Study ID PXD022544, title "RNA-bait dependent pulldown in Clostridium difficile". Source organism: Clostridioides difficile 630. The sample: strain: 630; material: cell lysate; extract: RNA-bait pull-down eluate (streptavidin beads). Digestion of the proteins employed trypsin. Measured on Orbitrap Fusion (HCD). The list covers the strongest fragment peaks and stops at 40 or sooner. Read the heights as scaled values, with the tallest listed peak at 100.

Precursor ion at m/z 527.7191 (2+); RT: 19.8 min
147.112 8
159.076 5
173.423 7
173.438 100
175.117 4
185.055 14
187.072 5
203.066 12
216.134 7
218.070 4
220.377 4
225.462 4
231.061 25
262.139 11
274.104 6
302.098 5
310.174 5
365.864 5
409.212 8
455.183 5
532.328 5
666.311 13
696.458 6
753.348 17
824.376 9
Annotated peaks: 147.11 [y1 +K], 262.14 [y2 +D], 409.21 [y3 +F], 666.31 [y6 +GEA], 753.35 [y7 +S], 824.38 [y8 +A], 231.06 [b2 +DD], 302.10 [b3 +A], 203.07 [a2], 274.10 [a3]
Candidate: DDASGEAFDK [99%]
Modified residues: none | Precursor error: -1.4 ppm | Intensity explained: 39% | Bond coverage: 6 of 9 | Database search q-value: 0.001 | Protein: tRNA N6-adenosine threonylcarbamoyltransferase (tsaD, Q18CP0) | Residues: 162-171 | Protein's organism: Clostridioides difficile | Neutral mass: 1053.424 Da | Order not fixed by the main ion series: G5-A7